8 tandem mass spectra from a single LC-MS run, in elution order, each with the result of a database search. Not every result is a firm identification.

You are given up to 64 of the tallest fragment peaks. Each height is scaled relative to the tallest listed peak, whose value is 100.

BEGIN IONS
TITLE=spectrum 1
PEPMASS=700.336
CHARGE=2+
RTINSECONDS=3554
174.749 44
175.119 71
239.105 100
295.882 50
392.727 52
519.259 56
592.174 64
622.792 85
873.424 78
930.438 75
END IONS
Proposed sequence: INQNGPQETGWR
Posterior probability: 0.80
Close rivals: -
Fragment ions:
m/z 175.119: y1
m/z 519.259: y4
m/z 873.424: y7
m/z 930.438: y8

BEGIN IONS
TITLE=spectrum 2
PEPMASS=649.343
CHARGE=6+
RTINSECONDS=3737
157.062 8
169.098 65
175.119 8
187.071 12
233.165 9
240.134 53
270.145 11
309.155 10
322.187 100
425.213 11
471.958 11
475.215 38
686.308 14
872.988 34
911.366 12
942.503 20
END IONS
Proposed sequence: not identified

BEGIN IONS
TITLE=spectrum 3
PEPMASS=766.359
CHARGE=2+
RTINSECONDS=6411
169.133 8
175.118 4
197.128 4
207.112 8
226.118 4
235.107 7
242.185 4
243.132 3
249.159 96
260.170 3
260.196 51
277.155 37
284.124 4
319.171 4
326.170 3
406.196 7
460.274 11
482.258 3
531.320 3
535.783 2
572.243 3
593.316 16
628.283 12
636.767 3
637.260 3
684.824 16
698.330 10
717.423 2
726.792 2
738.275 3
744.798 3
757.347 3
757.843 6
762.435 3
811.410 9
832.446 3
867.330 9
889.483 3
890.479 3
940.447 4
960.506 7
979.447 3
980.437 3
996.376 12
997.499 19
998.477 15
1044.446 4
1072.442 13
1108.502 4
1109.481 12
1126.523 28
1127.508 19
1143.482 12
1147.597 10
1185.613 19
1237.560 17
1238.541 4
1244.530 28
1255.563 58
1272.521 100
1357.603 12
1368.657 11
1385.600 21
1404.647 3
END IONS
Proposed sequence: unknown

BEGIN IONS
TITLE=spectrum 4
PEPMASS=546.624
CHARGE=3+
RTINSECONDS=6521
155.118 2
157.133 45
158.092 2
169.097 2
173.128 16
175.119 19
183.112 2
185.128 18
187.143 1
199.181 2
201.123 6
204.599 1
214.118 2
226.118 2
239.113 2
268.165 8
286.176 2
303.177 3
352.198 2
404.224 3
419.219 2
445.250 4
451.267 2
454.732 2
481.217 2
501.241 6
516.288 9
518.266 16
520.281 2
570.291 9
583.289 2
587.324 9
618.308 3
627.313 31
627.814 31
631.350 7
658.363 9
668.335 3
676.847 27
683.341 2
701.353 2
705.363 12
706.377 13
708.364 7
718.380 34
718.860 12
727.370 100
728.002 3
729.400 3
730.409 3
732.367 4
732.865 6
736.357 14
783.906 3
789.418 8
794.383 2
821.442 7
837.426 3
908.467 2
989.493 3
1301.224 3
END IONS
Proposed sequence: THLVSPAMAAAAAVNGR selected as M+1
Posterior probability: 0.90
Close rivals: -
Explained intensity: 17% | Bonds covered: 11 of 16
Fragment ions:
m/z 175.119: y1
m/z 445.250: y4
m/z 516.288: y5
m/z 587.324: y6
m/z 658.363: y7
m/z 729.400: y8
m/z 239.113: b2
m/z 352.198: b3
m/z 451.267: b4
m/z 706.377: b7
m/z 837.426: b8
m/z 419.219: b8^2
m/z 908.467: b9
m/z 454.732: b9^2
m/z 158.092: y1-NH3
m/z 570.291: y6-NH3
m/z 520.281: b5-H2O
m/z 730.409: y8 iso1

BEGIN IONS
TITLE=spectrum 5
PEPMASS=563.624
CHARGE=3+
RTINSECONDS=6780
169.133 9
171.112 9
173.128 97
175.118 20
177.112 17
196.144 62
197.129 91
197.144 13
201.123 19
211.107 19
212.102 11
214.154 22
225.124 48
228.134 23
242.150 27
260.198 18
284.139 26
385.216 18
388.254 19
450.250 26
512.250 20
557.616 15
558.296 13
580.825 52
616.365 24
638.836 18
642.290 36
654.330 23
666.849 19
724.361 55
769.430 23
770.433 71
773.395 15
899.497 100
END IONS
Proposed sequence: QLDGDGFSRPLDQLK
Posterior probability: 0.90
Close rivals: -
Explained intensity: 28% | Bonds covered: 6 of 14
Fragment ions:
m/z 260.198: y2
m/z 388.254: y3
m/z 616.365: y5
m/z 580.825: y10^2
m/z 666.849: y12^2
m/z 724.361: y13^2
m/z 242.150: b2
m/z 225.124: b2-NH3
m/z 214.154: a2
m/z 557.616: precursor-H2O^3

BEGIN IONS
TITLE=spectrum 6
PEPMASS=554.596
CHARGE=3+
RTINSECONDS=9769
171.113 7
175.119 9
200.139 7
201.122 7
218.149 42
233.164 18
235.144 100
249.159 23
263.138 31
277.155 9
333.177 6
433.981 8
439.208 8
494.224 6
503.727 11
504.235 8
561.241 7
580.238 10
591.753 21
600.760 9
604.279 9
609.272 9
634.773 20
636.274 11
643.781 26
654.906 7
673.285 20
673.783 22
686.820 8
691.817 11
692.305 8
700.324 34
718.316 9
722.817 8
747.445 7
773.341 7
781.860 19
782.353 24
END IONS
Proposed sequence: VAVTLGYEYGDGFDR
Posterior probability: 0.70
Close rivals: -
Fragment ions:
m/z 175.119: y1
m/z 781.860: y14^2
m/z 171.113: b2
m/z 773.341: y14-NH3^2

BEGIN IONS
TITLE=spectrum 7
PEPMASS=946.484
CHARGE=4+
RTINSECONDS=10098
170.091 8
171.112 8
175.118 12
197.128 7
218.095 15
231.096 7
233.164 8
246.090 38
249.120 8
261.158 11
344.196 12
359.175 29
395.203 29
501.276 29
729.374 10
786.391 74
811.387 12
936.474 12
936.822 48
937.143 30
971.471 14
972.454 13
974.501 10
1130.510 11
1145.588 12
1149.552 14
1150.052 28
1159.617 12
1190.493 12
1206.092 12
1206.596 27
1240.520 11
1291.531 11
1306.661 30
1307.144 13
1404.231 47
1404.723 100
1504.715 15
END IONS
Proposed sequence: IFTEEGVSIPVTVIEVEPNRVTQFKTEETDGYR
Posterior probability: 0.60
Close rivals: -
Fragment ions:
m/z 175.118: y1
m/z 395.203: y3
m/z 1149.552: y19^2
m/z 1206.092: y20^2
m/z 936.474: y24^3
m/z 261.158: b2
m/z 344.196: b3-H2O
m/z 233.164: a2
m/z 1150.052: y19^2 iso1
m/z 1206.596: y20^2 iso1

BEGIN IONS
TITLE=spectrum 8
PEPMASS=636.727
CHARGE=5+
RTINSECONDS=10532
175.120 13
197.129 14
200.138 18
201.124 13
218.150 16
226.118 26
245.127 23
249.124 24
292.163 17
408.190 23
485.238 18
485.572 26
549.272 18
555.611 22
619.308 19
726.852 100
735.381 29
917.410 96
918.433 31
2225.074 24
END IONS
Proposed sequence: no reliable match

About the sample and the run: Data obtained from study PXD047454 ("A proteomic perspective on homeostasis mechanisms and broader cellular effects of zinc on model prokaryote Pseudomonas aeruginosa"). Species of origin: Pseudomonas aeruginosa PAO1. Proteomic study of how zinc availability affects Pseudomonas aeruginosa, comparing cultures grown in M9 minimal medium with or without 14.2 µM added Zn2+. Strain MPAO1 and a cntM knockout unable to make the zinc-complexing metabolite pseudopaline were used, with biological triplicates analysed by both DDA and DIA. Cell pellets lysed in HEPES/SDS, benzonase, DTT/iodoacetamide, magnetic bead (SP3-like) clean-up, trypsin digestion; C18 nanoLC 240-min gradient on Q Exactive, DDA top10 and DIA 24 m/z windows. Recorded for this sample: material: cells; medium: M9 minimal medium; time: 16 h (mid-log phase). Enzyme: trypsin. Measured on Q Exactive.